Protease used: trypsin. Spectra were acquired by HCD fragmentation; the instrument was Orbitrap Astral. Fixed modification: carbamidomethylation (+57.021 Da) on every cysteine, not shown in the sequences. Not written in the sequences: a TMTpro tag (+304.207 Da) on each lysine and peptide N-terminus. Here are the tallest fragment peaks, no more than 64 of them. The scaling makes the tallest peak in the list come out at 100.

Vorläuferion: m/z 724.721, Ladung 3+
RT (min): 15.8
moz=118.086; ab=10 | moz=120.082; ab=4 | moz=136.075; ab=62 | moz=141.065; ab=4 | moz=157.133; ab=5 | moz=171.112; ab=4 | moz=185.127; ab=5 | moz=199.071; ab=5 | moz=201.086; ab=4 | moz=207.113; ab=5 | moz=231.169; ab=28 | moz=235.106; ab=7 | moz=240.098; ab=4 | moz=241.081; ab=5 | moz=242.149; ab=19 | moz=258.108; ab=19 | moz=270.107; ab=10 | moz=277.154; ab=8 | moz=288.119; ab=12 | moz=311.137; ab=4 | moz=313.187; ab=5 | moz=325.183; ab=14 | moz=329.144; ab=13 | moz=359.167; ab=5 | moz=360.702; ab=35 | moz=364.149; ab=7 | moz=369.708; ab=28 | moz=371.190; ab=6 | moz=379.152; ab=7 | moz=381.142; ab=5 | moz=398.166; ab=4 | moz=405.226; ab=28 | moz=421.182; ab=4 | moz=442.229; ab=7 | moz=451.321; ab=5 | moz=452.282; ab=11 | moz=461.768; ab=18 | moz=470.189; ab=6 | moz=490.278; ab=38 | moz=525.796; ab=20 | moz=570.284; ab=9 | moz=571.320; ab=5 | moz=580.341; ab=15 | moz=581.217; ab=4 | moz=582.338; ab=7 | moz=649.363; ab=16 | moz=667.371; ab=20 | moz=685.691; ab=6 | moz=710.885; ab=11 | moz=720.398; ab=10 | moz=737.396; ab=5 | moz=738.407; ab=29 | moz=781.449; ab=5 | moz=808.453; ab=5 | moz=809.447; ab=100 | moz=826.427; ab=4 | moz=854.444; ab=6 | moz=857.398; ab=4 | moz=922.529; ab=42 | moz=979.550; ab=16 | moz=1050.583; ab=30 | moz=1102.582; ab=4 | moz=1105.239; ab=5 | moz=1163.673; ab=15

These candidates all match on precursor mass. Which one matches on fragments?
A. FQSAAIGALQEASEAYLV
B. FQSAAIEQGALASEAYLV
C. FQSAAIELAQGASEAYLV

Answer: A, FQSAAIGALQEASEAYLV. b and y ion matches: 11 for A, 8 for B and 8 for C.

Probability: 0.99
Assigned peaks:
y1 118.086
imm(F) 120.082
imm(Y) 136.075
AI-CO internal 157.133
IG internal 171.112
AI internal 185.127
EA internal 201.086
AY-CO internal 207.113
y2 231.169
AY internal 235.106
QE-H2O internal 240.098
LQ internal 242.149
QE internal 258.108
EAS-H2O internal 270.107
YL internal 277.154
EAS internal 288.119
ALQ internal 313.187
QEA internal 329.144
EAY internal 364.149
LQE internal 371.190
ALQE internal 442.229
b1 452.282
b2 580.341
b3-H2O 649.363
b3 667.371
b4-H2O 720.398
b4 738.407
a5 781.449
b5 809.447
b6 922.529
b7 979.550
b8 1050.583
b9 1163.673